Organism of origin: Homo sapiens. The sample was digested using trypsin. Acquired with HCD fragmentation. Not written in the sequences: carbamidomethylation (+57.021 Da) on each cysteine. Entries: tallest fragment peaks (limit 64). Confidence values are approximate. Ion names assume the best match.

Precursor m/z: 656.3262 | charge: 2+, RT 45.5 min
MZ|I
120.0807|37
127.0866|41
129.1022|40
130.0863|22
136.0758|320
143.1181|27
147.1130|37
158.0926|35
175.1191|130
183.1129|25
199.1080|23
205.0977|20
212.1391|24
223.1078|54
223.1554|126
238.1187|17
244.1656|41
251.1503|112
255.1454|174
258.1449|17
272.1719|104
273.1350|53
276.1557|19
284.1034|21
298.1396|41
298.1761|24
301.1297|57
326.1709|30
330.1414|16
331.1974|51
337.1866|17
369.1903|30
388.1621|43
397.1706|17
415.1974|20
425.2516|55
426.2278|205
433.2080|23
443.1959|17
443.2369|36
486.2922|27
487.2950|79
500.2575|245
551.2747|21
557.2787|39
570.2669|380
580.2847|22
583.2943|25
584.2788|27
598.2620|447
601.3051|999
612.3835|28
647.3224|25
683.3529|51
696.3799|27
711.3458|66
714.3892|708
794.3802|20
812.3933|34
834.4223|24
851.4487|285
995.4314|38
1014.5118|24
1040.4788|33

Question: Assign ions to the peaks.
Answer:
ion	m/z
imm. Y	136.0758
y1-NH3	158.0926
y1	175.1191
a2	183.1129
internal-HI-CO	223.1554
internal-HI	251.1503
y2-NH3	255.1454
y2	272.1719
internal-YH-CO	273.1350
b3	298.1396
internal-YH	301.1297
internal-TGGN	330.1414
y3-NH3	369.1903
internal-SYH	388.1621
y8++	426.2278
b4-H2O	443.1959
y4	443.2369
y5	500.2575
y10++	551.2747
a5	570.2669
y6-H2O	583.2943
y6-NH3	584.2788
b5	598.2620
y6	601.3051
precursor-H2O++	647.3224
a6	683.3529
y7-H2O	696.3799
b6	711.3458
y7	714.3892
b7-H2O	794.3802
b7	812.3933
y8-NH3	834.4223
y8	851.4487
y9	1014.5118
b10	1040.4788

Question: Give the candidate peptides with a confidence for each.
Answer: (-17.03)-QVSYHITGGNPR
Probability correct: 0.99
Competing matches: none found

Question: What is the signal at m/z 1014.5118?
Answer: m/z 1014.5118 is labelled y9, which refers to the last 9 residues (YHITGGNPR), charge 1+.

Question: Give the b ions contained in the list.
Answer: b3, b5, b6, b7 and b10.

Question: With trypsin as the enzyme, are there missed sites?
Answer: No missed sites.